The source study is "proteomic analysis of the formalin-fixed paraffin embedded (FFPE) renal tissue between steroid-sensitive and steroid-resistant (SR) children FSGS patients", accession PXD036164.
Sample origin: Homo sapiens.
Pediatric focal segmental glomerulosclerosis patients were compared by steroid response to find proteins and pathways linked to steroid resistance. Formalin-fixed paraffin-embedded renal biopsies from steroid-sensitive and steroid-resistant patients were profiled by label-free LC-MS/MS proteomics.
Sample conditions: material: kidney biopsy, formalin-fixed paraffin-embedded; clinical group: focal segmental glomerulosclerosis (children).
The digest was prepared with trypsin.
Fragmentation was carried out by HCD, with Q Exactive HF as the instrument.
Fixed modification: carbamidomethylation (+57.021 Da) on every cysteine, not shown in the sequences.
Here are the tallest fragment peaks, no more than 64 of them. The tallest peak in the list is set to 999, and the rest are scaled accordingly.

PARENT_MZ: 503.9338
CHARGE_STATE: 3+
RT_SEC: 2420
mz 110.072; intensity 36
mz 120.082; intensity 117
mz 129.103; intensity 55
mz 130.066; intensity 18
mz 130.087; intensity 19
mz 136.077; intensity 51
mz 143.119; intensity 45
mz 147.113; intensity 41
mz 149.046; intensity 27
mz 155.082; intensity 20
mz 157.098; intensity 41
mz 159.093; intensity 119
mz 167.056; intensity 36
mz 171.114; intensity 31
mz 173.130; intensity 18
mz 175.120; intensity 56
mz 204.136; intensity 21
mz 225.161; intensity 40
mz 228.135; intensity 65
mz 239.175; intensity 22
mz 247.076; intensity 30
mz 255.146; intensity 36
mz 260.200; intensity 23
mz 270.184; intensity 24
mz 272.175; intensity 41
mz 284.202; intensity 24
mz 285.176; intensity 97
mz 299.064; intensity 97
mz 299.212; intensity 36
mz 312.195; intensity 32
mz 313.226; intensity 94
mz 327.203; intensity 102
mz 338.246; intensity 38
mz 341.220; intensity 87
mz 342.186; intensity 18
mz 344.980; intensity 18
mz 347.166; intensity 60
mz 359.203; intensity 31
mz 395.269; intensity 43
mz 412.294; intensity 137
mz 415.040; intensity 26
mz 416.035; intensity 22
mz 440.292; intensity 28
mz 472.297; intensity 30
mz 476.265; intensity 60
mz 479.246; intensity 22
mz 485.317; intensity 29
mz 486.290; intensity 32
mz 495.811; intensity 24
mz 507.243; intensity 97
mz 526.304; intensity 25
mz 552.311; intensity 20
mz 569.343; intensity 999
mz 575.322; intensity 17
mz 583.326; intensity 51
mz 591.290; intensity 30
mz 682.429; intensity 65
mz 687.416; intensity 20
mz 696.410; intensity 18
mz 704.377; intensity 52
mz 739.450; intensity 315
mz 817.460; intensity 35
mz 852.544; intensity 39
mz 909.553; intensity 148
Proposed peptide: (fo)-RGQHWLLDGFPR, 55%
Observed mass: 1508.780 Da
Annotation: 175.120 [y1]; 272.175 [y2]; 476.265 [y4]; 591.290 [y5]; 704.377 [y6]; 817.460 [y7]; 507.243 [b4]; 347.166 [b5^2]; 255.146 [y2-NH3]; 342.186 [a3]; 479.246 [a4]; 110.072 [H immonium]; 120.082 [F immonium]; 159.093 [W immonium]